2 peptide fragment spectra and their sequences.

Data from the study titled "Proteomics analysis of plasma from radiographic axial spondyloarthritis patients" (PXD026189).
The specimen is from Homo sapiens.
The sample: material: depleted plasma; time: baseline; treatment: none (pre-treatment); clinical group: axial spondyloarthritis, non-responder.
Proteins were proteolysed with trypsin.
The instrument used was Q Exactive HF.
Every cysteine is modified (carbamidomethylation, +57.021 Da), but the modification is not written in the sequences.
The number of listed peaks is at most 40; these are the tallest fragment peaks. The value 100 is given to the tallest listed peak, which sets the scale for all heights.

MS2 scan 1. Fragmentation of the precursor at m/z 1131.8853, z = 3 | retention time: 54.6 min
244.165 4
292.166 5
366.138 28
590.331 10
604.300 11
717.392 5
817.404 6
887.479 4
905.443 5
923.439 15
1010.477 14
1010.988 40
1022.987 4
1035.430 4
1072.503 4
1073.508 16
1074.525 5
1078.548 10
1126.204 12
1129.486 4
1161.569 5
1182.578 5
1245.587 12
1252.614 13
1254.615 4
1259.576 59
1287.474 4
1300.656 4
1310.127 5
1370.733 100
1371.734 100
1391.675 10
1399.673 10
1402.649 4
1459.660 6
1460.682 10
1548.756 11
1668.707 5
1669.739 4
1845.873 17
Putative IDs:
- IAYKNWETEITAQPDGGKTENCAVLSGAANGK [fairly high, 90%]
Interpreted peaks:
* 590.331 = b5+
* 604.300 = y7+
* 717.392 = y8+
* 817.404 = y17++
* 887.479 = y10+
* 905.443 = b7+
* 923.439 = y19++
* 1022.987 = y21++
* 1073.508 = y22++
* 1126.204 = precursor-NH3+++
* 1161.569 = y12+
* 1245.587 = b22-NH3++
* 1391.675 = y14+
* 1402.649 = y27++
* 1459.660 = y28++
* 1548.756 = b13+
* 1845.873 = y19+

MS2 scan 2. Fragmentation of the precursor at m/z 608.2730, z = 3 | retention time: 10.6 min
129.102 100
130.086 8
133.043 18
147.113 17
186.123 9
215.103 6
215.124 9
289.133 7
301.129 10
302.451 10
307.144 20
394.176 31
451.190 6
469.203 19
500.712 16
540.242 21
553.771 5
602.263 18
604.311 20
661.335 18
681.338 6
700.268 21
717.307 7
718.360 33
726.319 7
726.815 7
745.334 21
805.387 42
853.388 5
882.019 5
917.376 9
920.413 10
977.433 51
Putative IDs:
- EGGKDACKGDSGGPLSCK [high, 99%]
Interpreted peaks:
* 129.102 = y1-H2O+
* 130.086 = y1-NH3+
* 133.043 = imm C(cam)
* 147.113 = y1+
* 186.123 = int GK
* 289.133 = y2-H2O+
* 307.144 = y2+
* 394.176 = y3+
* 469.203 = b5-H2O+
* 500.712 = b10-H2O++
* 540.242 = b6-H2O+
* 602.263 = precursor-H2O+++
* 604.311 = y5+
* 661.335 = y6+
* 700.268 = b7-H2O+
* 717.307 = y14-H2O++
* 718.360 = y7+
* 726.319 = y14++
* 726.815 = y14++ iso1
* 805.387 = y8+
* 920.413 = y9+
* 977.433 = y10+